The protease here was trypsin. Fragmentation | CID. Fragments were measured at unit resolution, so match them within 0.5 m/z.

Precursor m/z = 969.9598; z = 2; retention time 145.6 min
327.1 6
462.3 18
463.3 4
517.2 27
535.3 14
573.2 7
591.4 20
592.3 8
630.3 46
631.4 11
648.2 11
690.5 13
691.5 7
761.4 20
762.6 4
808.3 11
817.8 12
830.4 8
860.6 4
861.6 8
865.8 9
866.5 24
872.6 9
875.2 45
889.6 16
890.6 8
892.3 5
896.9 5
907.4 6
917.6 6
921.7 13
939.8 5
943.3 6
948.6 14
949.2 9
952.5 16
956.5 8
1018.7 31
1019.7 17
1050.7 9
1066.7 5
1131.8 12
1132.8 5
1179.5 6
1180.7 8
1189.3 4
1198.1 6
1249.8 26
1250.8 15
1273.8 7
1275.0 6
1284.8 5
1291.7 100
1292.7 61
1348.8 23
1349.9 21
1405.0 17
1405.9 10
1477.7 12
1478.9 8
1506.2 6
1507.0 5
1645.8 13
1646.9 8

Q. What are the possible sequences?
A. [Carbamyl]-FDQTIC[Carbamidomethyl]LEQAVESVEK
Reliability: fairly high
Runners-up: none found

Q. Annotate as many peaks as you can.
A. 462.3 y4 | 591.4 y5 +E | 690.5 y6 +V | 761.4 y7 +A | 889.6 y8 +Q | 1018.7 y9 +E | 1131.8 y10 +L | 1291.7 y11 +C[Carbamidomethyl] | 1405.0 y12 +I | 817.8 y14²⁺ +QT | 875.2 y15²⁺ +D | 535.3 b4 | 808.3 b6 +IC[Carbamidomethyl] | 921.7 b7 +L | 1050.7 b8 +E | 1249.8 b10 +QA | 1348.8 b11 +V | 1477.7 b12 +E | 872.6 y8-NH3 | 1273.8 y11-H2O | 517.2 b4-H2O | 630.3 b5-H2O | 1645.8 b14-H2O | 463.3 y4 isotope | 592.3 y5 isotope | 691.5 y6 isotope | 762.6 y7 isotope | 890.6 y8 isotope | 1019.7 y9 isotope | 1132.8 y10 isotope | 1250.8 b10 isotope | 1292.7 y11 isotope | 1349.9 b11 isotope | 1405.9 y12 isotope

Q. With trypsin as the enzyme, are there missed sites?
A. No missed sites.

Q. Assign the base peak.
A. m/z: 1291.7 | Ion: y11 | Description: the last 11 residues (CLEQAVESVEK), charge 1+

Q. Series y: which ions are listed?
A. y4, y5, y6, y7, y8, y9, y10, y11, y12, y14 and y15.

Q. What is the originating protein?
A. Ferredoxin--NADP reductase 2 (yumC, O05268), residues 80 to 95.